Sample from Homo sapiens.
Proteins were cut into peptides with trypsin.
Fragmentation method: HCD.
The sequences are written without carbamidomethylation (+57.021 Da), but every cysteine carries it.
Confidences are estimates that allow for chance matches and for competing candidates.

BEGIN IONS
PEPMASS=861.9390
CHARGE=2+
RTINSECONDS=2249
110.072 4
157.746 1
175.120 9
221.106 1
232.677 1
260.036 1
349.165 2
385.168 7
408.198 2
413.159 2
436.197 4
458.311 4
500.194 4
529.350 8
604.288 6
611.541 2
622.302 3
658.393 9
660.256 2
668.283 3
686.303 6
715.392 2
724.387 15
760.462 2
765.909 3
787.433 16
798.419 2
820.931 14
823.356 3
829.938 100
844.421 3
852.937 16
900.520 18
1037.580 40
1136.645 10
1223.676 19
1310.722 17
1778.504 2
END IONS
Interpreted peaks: 175.120 y1 +R, 458.311 y4 +GIL, 529.350 y5 +A, 658.393 y6 +E, 787.433 y7 +E, 900.520 y8 +L, 1037.580 y9 +H, 1136.645 y10 +V, 1223.676 y11 +S, 1310.722 y12 +S, 724.387 y13^2 +H, 413.159 b4, 500.194 b5 +S, 686.303 b7 +SV, 823.356 b8 +H, 715.392 y13-H2O^2, 349.165 b4-CH4SO, 436.197 b5-CH4SO, 622.302 b7-CH4SO, 668.283 b7-H2O, 385.168 a4, 829.938 p-CH4SO^2, 852.937 p-H2O^2, 110.072 imm(H)
Call: AGM[+15.9949]HSSVHLEEAGILR
Reliability: 0.99
Competing matches: nothing close
Modified residues: oxidation on M3 | Monoisotopic mass: 1721.8519 Da | Intensity explained: 88% | Bond coverage: 11 of 15 | Neutral mass: 1721.863 Da | Residues the ladder does not order: A1-M3, G13-L15